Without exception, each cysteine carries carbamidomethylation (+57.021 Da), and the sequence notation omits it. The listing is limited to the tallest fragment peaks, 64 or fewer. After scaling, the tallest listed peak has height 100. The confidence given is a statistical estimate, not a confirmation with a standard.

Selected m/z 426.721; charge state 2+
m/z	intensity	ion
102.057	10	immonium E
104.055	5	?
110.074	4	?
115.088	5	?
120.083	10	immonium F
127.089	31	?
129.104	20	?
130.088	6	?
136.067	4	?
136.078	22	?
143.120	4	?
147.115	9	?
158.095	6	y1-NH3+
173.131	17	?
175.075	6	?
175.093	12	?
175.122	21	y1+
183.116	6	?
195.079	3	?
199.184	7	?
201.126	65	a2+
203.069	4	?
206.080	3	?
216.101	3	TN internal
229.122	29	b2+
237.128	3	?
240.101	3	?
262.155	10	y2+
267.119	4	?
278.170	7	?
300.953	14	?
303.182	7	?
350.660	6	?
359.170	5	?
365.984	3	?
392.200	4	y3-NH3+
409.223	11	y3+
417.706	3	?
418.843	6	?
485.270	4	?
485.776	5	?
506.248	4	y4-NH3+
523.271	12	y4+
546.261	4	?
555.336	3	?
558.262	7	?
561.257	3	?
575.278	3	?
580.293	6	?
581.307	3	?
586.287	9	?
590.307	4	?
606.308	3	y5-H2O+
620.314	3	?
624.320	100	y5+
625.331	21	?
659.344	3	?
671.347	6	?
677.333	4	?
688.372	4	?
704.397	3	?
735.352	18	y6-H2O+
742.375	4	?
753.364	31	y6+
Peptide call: VETNFSR [99%]
Modifications: none
Molecular formula: C36H57N11O13
Monoisotopic mass: 851.4137 Da
Intensity explained: 50%
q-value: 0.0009

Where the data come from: Proteins were proteolysed with trypsin. The peptide ions were fragmented by HCD; the mass spectrometer was Q Exactive HF-X.